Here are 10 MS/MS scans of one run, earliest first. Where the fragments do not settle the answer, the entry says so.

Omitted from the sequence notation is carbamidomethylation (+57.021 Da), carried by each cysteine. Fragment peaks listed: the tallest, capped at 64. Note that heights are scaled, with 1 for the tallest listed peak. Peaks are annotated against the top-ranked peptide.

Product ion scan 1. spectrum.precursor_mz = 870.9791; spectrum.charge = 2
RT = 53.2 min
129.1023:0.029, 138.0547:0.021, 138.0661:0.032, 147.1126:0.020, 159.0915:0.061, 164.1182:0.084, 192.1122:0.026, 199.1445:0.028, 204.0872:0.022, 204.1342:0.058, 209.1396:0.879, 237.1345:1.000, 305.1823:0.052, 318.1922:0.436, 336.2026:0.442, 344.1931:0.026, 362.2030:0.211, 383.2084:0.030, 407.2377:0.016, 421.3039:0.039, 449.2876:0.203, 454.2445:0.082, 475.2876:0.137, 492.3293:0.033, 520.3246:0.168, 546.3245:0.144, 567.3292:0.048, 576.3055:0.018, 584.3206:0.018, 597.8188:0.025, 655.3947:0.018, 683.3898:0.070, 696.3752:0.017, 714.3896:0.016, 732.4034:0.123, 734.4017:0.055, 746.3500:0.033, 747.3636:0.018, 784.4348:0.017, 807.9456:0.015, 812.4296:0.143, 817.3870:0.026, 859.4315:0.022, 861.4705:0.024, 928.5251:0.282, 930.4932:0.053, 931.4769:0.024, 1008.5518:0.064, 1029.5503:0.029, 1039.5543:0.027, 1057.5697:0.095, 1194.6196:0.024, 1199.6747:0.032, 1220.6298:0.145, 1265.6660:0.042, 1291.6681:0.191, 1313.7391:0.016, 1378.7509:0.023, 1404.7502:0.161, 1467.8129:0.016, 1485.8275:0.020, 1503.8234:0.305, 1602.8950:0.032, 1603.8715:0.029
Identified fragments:
147.1126 y1 +K
204.1342 y2 +G
305.1823 y3 +T
362.2030 y4 +G
475.2876 y5 +I
546.3245 y6 +A
732.4034 y7 +W
928.5251 y9 +PV
1057.5697 y10 +E
1220.6298 y11 +Y
1291.6681 y12 +A
1404.7502 y13 +I
1503.8234 y14 +V
1602.8950 y15 +V
237.1345 b2 +HV
336.2026 b3 +V
449.2876 b4 +I
520.3246 b5 +A
683.3898 b6 +Y
812.4296 b7 +E
1008.5518 b9 +PV
1194.6196 b10 +W
597.8188 b10++
1265.6660 b11 +A
1378.7509 b12 +I
129.1023 y1-H2O
344.1931 y4-H2O
714.3896 y7-H2O
407.2377 y8-H2O++
1039.5543 y10-H2O
318.1922 b3-H2O
209.1396 a2
492.3293 a5
655.3947 a6
784.4348 a7
861.4705 precursor-H2O++
199.1445 int VV
383.2084 int PVW
454.2445 int PVWA
567.3292 int PVWAI
159.0915 imm. W
Peptide matches:
1. HVVIAYEPVWAIGTGK via the M+1 peak (prob. 0.99)
Modified residues: none
Calculated monoisotopic mass: 1738.9406 Da

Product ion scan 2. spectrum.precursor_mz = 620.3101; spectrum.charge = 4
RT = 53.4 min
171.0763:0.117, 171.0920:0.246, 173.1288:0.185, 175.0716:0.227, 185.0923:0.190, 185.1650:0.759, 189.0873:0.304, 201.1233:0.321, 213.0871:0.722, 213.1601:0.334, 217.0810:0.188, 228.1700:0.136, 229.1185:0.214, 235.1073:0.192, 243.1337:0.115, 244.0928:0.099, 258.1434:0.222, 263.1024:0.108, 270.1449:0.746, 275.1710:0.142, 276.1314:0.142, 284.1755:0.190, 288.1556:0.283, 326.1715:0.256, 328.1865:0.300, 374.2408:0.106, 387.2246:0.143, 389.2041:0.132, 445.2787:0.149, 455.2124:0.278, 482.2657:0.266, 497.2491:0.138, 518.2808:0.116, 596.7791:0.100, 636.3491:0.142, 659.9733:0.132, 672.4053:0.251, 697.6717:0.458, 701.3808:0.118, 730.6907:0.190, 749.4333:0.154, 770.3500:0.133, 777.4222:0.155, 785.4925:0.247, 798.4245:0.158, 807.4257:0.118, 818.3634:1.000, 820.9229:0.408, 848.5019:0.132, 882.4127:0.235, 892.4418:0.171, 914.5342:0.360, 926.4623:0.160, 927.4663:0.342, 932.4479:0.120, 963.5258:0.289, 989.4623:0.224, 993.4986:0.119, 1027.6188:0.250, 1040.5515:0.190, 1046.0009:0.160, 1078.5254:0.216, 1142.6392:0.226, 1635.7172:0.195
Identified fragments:
518.2808 y4
777.4222 y6 +MK
892.4418 y7 +D
993.4986 y8 +T
497.2491 y8++
1635.7172 y13
818.3634 y13++
882.4127 y14++ +K
989.4623 y16++ +DV
659.9733 y16+++
1046.0009 y17++ +L
697.6717 y17+++
730.6907 y18+++ +V
175.0716 b2 +SS
288.1556 b3 +I
387.2246 b4 +V
258.1434 y2-H2O
270.1449 b3-H2O
328.1865 int VLD
Peptide matches:
1. SSIVLDVKPWDDETDMKELEK via the M+1 peak (prob. 0.99)
Modified residues: none
Calculated monoisotopic mass: 2476.2043 Da

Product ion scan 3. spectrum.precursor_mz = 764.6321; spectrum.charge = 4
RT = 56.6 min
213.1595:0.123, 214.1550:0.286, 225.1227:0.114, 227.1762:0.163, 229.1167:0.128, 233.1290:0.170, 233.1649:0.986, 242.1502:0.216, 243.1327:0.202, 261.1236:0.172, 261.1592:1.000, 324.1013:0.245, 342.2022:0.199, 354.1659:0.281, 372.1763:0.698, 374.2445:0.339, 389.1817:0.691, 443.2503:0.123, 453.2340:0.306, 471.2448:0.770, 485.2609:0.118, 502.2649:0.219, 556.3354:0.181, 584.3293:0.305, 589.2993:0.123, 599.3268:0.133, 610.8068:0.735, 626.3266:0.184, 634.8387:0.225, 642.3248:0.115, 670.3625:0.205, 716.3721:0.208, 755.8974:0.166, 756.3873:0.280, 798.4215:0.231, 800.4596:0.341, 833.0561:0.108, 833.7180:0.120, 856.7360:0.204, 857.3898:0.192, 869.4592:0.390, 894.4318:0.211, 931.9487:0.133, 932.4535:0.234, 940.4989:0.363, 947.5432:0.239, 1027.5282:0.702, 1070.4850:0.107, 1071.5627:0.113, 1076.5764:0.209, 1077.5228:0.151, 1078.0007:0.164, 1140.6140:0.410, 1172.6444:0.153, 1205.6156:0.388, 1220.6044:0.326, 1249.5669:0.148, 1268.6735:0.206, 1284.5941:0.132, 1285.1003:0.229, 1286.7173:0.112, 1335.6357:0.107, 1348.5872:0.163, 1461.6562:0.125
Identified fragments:
1220.6044 y10
610.8068 y10++
1335.6357 y11 +D
931.9487 y15++
1077.5228 y17++ +YQ
833.0561 y20+++ +DEV
1284.5941 y21++ +A
856.7360 y21+++
894.4318 y22+++ +L
261.1592 b2 +LF
374.2445 b3 +I
453.2340 y7-NH3++
233.1649 a2
932.4535 y15++ M+1
1285.1003 y21++ M+1
Peptide matches:
1. LFILADEVYQHNIYDPNSEFHSFKK via the M+1 peak (prob. 0.85)
Modified residues: none
Calculated monoisotopic mass: 3053.4923 Da

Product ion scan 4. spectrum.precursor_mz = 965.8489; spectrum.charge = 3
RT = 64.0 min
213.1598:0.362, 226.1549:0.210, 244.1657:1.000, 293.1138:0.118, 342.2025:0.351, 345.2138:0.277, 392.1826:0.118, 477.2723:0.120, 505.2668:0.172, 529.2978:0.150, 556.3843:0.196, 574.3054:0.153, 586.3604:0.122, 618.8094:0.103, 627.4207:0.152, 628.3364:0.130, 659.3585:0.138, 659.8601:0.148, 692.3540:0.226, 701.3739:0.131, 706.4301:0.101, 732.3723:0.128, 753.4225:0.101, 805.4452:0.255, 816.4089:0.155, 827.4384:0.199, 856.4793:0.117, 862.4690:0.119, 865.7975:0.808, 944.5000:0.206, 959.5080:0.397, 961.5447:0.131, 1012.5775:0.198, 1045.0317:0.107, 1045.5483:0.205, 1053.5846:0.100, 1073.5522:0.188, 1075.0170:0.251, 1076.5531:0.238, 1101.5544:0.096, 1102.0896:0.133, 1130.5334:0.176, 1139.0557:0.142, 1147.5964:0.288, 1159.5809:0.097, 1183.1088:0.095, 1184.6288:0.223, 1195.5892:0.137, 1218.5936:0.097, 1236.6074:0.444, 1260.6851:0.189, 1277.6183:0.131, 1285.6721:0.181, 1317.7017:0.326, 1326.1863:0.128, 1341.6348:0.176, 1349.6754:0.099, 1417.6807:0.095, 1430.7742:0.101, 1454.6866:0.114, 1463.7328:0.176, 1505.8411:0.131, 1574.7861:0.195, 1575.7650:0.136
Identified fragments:
244.1657 y2 +PK
345.2138 y3 +T
586.3604 y5 +QL
701.3739 y6 +D
816.4089 y7 +D
944.5000 y8 +K
1073.5522 y9 +E
1236.6074 y10 +Y
618.8094 y10++
1349.6754 y11 +I
1463.7328 y12 +N
732.3723 y12++
1045.0317 y19++
1183.1088 y21++ +YL
529.2978 b5
692.3540 b6 +Y
805.4452 b7 +L
862.4690 b8 +G
961.5447 b9 +V
1076.5531 b10 +D
1147.5964 b11 +A
574.3054 b11++
1260.6851 b12 +L
1317.7017 b13 +G
659.3585 b13++
1430.7742 b14 +L
226.1549 y2-H2O
1218.5936 y10-H2O
959.5080 precursor-NH3+++
293.1138 int YE
659.8601 b13++ M+1
Peptide matches:
1. KGTELYLGVDALGLNIYEKDDQLTPK via the M+2 peak (prob. 0.99)
Modified residues: none
Calculated monoisotopic mass: 2892.5121 Da

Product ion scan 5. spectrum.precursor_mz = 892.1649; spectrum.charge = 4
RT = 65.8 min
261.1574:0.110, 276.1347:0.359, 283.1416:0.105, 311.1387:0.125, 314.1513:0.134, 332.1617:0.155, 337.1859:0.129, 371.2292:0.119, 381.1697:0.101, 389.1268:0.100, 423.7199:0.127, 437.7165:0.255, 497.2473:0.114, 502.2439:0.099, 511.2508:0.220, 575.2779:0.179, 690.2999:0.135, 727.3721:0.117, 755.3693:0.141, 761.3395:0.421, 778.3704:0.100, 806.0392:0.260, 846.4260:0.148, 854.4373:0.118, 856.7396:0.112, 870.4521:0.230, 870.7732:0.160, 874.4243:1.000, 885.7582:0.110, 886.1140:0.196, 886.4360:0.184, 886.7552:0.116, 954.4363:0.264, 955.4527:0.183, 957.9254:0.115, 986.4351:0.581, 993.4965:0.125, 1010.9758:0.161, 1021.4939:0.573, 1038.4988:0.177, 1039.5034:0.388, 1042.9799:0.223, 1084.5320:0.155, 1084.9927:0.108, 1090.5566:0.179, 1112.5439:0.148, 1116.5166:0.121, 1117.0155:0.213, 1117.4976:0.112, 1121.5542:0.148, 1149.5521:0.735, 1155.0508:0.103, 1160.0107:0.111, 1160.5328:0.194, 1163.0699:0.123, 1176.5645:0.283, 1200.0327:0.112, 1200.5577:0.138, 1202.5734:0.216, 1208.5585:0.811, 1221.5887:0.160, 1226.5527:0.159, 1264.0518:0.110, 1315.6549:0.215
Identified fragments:
755.3693 y6
854.4373 y7 +V
1084.5320 y9 +ET
1221.5887 y10 +H
957.9254 y16++
986.4351 y17++ +G
1042.9799 y18++ +L
1116.5166 y19++ +F
1160.0107 y20++ +S
1208.5585 y21++ +P
806.0392 y21+++
690.2999 b5
761.3395 b6 +A
381.1697 b6++
874.4243 b7 +L
437.7165 b7++
1021.4939 b8 +F
511.2508 b8++
1149.5521 b9 +Q
575.2779 b9++
954.4363 y17-CH4SO++
1010.9758 y18-CH4SO++
1200.0327 y21-NH3++
1264.0518 y22-NH3++
502.2439 b8-H2O++
846.4260 a7
993.4965 a8
1121.5542 a9
261.1574 int LF
276.1347 int FQ
314.1513 int PSF-H2O
332.1617 int PSF
1117.0155 y19++ M+1
Peptide matches:
1. FRCPEALFQPSFLGM(ox)ESCGIHETVYNSIMK via the M+1 peak (prob. 0.90)
Modified residues: oxidation on M15
Calculated monoisotopic mass: 3563.6346 Da

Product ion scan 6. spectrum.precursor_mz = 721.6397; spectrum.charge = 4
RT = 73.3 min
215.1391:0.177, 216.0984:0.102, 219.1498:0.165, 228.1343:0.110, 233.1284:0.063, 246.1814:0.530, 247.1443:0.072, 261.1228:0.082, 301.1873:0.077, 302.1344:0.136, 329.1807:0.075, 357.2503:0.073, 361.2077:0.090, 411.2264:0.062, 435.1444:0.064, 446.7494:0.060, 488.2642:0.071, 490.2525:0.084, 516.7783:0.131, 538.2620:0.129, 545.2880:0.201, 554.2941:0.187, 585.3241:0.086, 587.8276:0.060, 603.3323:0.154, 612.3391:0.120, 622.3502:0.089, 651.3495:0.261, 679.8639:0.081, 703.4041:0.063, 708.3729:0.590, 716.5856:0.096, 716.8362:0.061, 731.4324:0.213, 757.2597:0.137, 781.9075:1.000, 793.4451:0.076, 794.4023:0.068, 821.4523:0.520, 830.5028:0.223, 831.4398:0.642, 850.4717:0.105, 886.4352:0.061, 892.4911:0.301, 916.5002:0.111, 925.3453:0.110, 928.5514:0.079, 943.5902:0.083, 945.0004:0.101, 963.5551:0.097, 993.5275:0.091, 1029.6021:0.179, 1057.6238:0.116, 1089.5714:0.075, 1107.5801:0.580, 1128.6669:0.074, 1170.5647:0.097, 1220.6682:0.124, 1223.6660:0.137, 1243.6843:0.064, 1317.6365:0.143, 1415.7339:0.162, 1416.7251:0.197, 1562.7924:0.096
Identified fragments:
246.1814 y2 +VK
361.2077 y3 +D
490.2525 y4 +E
603.3323 y5 +L
731.4324 y6 +K
830.5028 y7 +V
943.5902 y8 +I
1057.6238 y9 +N
1128.6669 y10 +A
1243.6843 y11 +D
622.3502 y11++
679.8639 y12++ +D
1415.7339 y13 +G
708.3729 y13++
1562.7924 y14 +F
781.9075 y14++
831.4398 y15++ +V
916.5002 y17++ +GI
945.0004 y18++ +G
538.2620 b5
651.3495 b6 +I
821.4523 b8 +AV
411.2264 b8++
892.4911 b9 +A
446.7494 b9++
993.5275 b10 +T
1107.5801 b12 +GG
554.2941 b12++
1220.6682 b13 +I
585.3241 y5-H2O
488.2642 b10-H2O++
516.7783 b11-H2O++
1089.5714 b12-H2O
545.2880 b12-H2O++
215.1391 int TL
216.0984 int TGG
219.1498 int VF-CO
228.1343 int NI
247.1443 int VF
329.1807 int VATG
1416.7251 y13 M+1
Peptide matches:
1. ATLHDIAVATGGIVFGDDANIVKLEDVK via the M+2 peak (prob. 0.99)
Modified residues: none
Calculated monoisotopic mass: 2880.5233 Da

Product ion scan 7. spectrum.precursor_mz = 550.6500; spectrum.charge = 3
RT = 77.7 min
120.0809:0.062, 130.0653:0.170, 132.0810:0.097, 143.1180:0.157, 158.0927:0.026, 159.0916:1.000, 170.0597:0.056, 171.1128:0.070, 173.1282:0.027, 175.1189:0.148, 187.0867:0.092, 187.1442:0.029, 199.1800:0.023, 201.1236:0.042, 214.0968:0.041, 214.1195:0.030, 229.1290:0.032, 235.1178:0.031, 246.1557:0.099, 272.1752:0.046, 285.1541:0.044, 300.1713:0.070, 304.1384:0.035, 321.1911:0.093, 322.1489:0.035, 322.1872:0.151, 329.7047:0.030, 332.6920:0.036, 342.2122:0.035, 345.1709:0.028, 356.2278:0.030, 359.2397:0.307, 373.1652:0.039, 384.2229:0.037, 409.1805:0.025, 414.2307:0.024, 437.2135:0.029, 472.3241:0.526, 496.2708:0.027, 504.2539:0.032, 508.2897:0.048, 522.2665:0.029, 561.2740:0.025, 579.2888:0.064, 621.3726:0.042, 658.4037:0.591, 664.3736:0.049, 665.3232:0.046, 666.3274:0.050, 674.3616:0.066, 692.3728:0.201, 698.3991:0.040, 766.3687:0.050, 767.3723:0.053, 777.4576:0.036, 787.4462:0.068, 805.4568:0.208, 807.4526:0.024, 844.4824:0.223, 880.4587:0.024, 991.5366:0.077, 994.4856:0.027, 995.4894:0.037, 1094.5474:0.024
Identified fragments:
175.1189 y1 +R
246.1557 y2 +A
359.2397 y3 +L
472.3241 y4 +L
658.4037 y5 +W
329.7047 y5++
844.4824 y6 +W
322.1489 b3 +SPH
409.1805 b4 +S
522.2665 b5 +I
579.2888 b6 +G
692.3728 b7 +L
805.4568 b8 +L
991.5366 b9 +W
496.2708 b9++
158.0927 y1-NH3
229.1290 y2-NH3
342.2122 y3-NH3
321.1911 y5-NH3++
414.2307 y6-NH3++
304.1384 b3-H2O
504.2539 b5-H2O
561.2740 b6-H2O
674.3616 b7-H2O
787.4462 b8-H2O
664.3736 a7
777.4576 a8
143.1180 int IG-CO
171.1128 int IG
173.1282 int SI-CO
201.1236 int SI
235.1178 int PH
272.1752 int LW-CO
300.1713 int LW
345.1709 int WW-CO
373.1652 int WW
159.0916 imm. W
Peptide matches:
1. SPHSIGLLWWLLAR via the M+1 peak (prob. 0.99)
Modified residues: none
Calculated monoisotopic mass: 1647.9249 Da

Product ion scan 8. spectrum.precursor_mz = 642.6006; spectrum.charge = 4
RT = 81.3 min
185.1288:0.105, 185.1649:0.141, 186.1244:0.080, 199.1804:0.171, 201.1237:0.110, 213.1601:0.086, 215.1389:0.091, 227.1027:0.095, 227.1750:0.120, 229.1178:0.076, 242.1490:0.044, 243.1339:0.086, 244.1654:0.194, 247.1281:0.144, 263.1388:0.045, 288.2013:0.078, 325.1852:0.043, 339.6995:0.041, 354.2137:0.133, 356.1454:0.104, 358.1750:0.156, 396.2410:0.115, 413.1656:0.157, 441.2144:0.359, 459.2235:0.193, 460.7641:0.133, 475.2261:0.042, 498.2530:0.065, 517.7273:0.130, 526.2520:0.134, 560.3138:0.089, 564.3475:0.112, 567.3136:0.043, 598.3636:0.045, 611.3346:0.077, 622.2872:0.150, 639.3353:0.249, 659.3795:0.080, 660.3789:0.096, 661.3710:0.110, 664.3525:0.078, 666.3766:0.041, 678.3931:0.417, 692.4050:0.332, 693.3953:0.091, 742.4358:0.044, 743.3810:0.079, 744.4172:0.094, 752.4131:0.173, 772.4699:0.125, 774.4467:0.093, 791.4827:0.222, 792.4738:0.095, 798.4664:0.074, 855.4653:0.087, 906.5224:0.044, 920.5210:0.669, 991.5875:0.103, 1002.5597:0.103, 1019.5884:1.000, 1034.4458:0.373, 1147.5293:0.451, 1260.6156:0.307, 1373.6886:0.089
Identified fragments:
186.1244 b2 +KG
354.2137 b4 +PA
564.3475 b6 +PL
678.3931 b7 +N
339.6995 b7++
791.4827 b8 +L
396.2410 b8++
920.5210 b9 +E
460.7641 b9++
1019.5884 b10 +V
660.3789 b7-H2O
661.3710 b7-NH3
774.4467 b8-NH3
1002.5597 b10-NH3
991.5875 a10
325.1852 int PLN
356.1454 int PEE
358.1750 int PPY
413.1656 int PEEG
459.2235 int PPYT
526.2520 int PEEGL
567.3136 int PLNLE
622.2872 int PPYTY
639.3353 int PEEGLL
Peptide matches:
1. KGPAPLNLEVPPYTYPEEGLLIVG via the M+1 peak (prob. 0.90)
Modified residues: none
Calculated monoisotopic mass: 2565.3730 Da

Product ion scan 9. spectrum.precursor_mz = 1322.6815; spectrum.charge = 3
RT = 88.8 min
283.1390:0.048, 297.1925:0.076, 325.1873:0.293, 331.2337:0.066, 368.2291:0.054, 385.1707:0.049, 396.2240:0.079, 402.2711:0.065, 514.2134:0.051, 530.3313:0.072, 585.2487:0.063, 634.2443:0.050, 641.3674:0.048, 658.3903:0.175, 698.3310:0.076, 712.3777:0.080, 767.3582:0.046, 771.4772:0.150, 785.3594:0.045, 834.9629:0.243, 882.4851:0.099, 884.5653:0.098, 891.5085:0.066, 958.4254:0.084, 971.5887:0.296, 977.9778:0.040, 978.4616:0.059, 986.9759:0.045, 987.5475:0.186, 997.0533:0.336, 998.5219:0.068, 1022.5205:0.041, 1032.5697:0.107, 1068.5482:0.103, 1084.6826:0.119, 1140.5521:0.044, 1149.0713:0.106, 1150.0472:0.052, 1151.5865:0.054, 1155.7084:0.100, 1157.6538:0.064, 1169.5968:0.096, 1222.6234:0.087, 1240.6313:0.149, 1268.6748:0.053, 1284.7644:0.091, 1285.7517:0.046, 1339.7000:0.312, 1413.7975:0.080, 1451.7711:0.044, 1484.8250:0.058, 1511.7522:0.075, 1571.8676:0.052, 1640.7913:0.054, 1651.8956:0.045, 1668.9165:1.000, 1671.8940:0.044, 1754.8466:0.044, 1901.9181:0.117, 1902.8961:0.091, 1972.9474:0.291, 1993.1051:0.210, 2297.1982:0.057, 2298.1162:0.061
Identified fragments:
331.2337 y3 +IAK
402.2711 y4 +A
530.3313 y5 +Q
658.3903 y6 +Q
771.4772 y7 +I
884.5653 y8 +L
971.5887 y9 +S
1084.6826 y10 +L
1155.7084 y11 +A
1284.7644 y12 +E
1413.7975 y13 +E
1484.8250 y14 +A
1571.8676 y15 +S
1668.9165 y16 +P
834.9629 y16++
891.5085 y17++ +I
1993.1051 y19 +PN
997.0533 y19++
1032.5697 y20++ +A
712.3777 b6
882.4851 b8 +GL
1068.5482 b10 +DA
1169.5968 b11 +T
1240.6313 b12 +A
1339.7000 b13 +V
1511.7522 b15 +GD
1640.7913 b16 +E
1754.8466 b18 +GG
1901.9181 b19 +F
1972.9474 b20 +A
986.9759 b20++
1149.0713 b23++ +PNI
641.3674 y6-NH3
1651.8956 y16-NH3
1151.5865 b11-H2O
1222.6234 b12-H2O
977.9778 b20-H2O++
978.4616 b20-NH3++
1140.5521 b23-NH3++
283.1390 int APN
325.1873 int PNI
385.1707 int PSAE
396.2240 int APNI
514.2134 int PSAEE
585.2487 int PSAEEA
Peptide matches:
1. VIHTNFGLDATAVGDEGGFAPNIPSAEEALSLIQQAIAK via the M+1 peak (prob. 0.99)
Modified residues: none
Calculated monoisotopic mass: 3964.0218 Da

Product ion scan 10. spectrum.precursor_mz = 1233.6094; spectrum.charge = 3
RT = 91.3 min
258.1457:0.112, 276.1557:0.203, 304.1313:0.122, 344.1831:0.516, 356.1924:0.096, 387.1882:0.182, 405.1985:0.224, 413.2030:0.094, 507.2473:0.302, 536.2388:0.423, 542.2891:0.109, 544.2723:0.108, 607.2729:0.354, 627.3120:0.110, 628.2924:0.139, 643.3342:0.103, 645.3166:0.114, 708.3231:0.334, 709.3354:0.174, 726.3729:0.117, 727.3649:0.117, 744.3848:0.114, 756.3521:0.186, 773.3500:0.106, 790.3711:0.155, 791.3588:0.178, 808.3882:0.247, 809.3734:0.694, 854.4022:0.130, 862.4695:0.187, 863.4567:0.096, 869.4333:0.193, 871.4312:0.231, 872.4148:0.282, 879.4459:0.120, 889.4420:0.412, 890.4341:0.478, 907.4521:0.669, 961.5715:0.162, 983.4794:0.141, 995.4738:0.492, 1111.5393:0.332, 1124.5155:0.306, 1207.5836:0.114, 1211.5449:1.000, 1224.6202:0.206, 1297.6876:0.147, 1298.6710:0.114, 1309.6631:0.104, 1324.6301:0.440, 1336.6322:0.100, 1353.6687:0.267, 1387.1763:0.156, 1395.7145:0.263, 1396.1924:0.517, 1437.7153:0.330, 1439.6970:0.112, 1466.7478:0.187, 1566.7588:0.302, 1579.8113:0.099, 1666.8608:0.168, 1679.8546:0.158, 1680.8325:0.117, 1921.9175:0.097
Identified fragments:
276.1557 y2 +EK
405.1985 y3 +E
536.2388 y4 +M
607.2729 y5 +A
708.3231 y6 +T
809.3734 y7 +T
995.4738 y9 +SV
1124.5155 y10 +E
1211.5449 y11 +S
1324.6301 y12 +L
1437.7153 y13 +L
1566.7588 y14 +E
1679.8546 y15 +L
1396.1924 y25++
808.3882 b7
907.4521 b8 +V
258.1457 y2-H2O
387.1882 y3-H2O
1387.1763 y25-H2O++
790.3711 b7-H2O
791.3588 b7-NH3
889.4420 b8-H2O
890.4341 b8-NH3
304.1313 int TAM
356.1924 int QNL
413.2030 int PSDI
628.2924 int PSDISQ
Peptide matches:
1. YTTSQNLVPSDISQQLN(deam)QLELLSESVTTAMEEK via the M+1 peak (prob. 0.25)
2. YTTSQNLVPSDISQQLNQLELLSESVTTAMEEK via the M+2 peak (prob. 0.20)
3. YTTSQNLVPSDISQQ(deam)LNQLELLSESVTTAMEEK via the M+1 peak (prob. 0.15)
4. YTTSQNLVPSDISQ(deam)QLNQLELLSESVTTAMEEK via the M+1 peak (prob. 0.15)
A deamidated peptide is hard to tell from a heavier isotope of the unmodified one.

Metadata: Organism(s): Psylliodes chrysocephalus. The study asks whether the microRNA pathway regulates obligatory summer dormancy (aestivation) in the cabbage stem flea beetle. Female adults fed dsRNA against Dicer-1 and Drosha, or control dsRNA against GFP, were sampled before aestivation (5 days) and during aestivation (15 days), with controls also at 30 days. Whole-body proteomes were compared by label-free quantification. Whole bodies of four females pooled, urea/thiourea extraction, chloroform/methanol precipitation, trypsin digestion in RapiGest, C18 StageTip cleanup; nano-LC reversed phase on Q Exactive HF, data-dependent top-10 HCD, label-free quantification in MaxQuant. Digestion protease: trypsin. Tandem mass spectra were obtained by HCD.